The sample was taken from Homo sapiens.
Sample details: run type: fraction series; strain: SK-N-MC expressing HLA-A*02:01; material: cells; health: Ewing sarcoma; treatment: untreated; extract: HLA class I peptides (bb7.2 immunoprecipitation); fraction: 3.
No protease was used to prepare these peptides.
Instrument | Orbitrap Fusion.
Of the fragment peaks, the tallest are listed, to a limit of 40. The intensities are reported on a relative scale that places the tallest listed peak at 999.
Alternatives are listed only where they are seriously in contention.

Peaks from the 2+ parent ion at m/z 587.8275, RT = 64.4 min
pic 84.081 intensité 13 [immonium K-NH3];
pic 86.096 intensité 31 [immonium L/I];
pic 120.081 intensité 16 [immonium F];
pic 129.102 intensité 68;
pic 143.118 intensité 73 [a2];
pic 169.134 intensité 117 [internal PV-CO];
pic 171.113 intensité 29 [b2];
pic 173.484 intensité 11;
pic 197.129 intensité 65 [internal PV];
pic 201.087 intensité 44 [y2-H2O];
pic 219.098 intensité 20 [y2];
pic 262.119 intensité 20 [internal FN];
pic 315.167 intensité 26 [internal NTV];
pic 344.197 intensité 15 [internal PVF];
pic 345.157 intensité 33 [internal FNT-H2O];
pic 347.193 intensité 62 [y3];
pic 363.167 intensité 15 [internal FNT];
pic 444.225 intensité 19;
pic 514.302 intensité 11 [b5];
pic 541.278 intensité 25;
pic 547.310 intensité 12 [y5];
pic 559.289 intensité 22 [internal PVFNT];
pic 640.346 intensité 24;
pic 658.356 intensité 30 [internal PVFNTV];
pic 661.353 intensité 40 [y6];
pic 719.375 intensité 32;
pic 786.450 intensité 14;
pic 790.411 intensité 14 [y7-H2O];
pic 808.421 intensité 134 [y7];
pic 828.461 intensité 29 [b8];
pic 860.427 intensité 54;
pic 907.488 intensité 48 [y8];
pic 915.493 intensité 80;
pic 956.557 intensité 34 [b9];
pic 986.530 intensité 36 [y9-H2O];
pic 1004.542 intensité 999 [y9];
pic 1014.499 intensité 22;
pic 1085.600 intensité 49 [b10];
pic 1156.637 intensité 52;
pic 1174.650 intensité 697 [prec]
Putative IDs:
  GLPVFNTVKEA 0.99
Share of listed intensity explained: 87% | Source protein: Succinate--CoA ligase [ADP/GDP-forming] subunit alpha, mitochondrial (SUCLG1, P53597) | Residues: 97-107 | Protein's organism: Homo sapiens | Neutral mass: 1173.640 Da | Order not shown by the fragments: G1-L2, T7-V8